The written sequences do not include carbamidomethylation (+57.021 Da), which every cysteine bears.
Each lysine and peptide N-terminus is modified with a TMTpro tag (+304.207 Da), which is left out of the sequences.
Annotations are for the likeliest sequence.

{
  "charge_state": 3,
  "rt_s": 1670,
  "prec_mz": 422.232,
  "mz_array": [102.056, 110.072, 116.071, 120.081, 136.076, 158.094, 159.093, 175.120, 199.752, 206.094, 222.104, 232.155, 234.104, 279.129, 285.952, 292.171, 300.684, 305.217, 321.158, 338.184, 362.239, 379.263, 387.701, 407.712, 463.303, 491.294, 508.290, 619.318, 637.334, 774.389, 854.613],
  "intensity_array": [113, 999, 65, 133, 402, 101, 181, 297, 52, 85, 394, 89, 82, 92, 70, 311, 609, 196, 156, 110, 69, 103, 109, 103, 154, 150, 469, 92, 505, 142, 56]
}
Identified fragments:
  102.056 immonium E
  110.072 immonium H
  136.076 immonium Y
  158.094 y(1)-NH3
  159.093 immonium W
  175.120 y(1)
  305.217 tag ion
  321.158 y(2)-NH3
  338.184 y(2)
  387.701 y(6) 2+
  407.712 b(4) 2+
  463.303 a(1)
  491.294 b(1)
  508.290 y(4)
  619.318 y(5)-H2O
  637.334 y(5)
  774.389 y(6)
Sequence: WHEGLYR (prob. 99%)
PTMs: only the fixed ones | Elemental formula: C53[13C]7H86N14[15N]2O14 | Bond coverage: 6 of 6 | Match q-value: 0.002 | From protein: Oxysterol-binding protein (Osbpl7, A2A716) | Position in protein: 700-706 | Precursor neutral mass: 1263.674 Da | Residues the ladder does not order: none

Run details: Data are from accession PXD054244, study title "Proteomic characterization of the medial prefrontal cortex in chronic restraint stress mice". The sample is from Mus musculus. Sample conditions: material: medial prefrontal cortex. Proteins were digested with trypsin. Spectra were acquired on Orbitrap Fusion Lumos.